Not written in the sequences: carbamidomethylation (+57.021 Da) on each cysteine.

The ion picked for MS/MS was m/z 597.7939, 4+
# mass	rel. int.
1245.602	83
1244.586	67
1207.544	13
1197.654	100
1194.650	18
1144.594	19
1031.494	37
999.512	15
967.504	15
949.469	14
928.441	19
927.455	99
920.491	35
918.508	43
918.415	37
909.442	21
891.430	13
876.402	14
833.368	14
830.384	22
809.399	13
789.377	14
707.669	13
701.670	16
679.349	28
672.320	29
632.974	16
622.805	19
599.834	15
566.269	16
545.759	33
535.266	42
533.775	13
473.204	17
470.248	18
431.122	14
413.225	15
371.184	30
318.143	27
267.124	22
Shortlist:
#1 LGVGFHQYELPGYPASHSCLR [90%]
Monoisotopic mass: 2387.1481 Da
Explained intensity: 43%
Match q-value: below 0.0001
Observed mass: 2387.146 Da
Order taken from the database: L1-E9, P11-G12, A15-S16, S18-R21
Labelled peaks: 318.143 is int PGY, 371.184 is y6-18^2, 535.266 is y4, 545.759 is y9^2, 622.805 is y11^2, 672.320 is y5, 679.349 is y12^2, 830.384 is y7, 909.442 is y8-18, 927.455 is y8, 1031.494 is b9, 1144.594 is b10, 1244.586 is y11

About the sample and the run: Taxon: Flavobacterium johnsoniae. The digestion used trypsin. Spectrometer: timsTOF Pro.